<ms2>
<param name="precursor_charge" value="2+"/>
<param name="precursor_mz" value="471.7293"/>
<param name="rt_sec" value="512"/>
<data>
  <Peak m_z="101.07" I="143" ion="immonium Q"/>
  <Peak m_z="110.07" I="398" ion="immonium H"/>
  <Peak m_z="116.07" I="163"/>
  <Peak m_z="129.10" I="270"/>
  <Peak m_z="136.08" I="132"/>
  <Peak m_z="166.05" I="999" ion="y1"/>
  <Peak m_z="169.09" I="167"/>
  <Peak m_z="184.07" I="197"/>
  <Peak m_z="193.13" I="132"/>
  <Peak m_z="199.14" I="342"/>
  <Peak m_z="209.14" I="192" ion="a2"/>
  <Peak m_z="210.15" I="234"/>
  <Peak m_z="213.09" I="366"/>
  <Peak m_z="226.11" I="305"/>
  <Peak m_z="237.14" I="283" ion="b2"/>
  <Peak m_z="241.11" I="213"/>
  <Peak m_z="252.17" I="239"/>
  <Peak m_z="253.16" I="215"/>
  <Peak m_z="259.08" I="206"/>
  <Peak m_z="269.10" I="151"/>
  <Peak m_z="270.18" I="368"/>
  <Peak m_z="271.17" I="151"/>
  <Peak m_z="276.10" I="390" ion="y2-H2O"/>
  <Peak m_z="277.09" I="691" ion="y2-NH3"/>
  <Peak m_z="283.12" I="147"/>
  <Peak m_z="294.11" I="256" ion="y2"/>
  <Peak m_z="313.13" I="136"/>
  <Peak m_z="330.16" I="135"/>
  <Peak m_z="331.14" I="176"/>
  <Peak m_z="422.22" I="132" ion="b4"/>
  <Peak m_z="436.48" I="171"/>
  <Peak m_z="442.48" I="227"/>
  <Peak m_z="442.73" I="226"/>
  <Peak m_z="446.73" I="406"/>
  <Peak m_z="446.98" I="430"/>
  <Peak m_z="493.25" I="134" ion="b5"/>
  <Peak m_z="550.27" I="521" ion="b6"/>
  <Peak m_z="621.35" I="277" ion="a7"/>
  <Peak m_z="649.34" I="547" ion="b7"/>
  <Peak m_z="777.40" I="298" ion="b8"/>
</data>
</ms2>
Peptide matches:
- HVGQAGVQM(+15.99) (prob. 99%)
Chemical formula: C38H63N13O13S
Mass error: +5.5 ppm
Matched intensity: 47%
Cleavages seen: 6 of 8
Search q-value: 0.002
Source protein: Tubulin alpha-4A chain (Tuba4a, P68368)
Taxon: Mus musculus
Neutral mass: 941.444 Da
Stretches of unproven order: H1-V2, G3-Q4

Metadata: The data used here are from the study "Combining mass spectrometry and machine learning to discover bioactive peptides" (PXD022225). Sampled organism(s): Mus musculus. The sample: material: brain; strain: C57BL/KS; genotype: Lepr db/+; health: lean control; time: age 15 weeks. Take into account that no protease digestion was applied to these peptides. Fragmentation mode: HCD.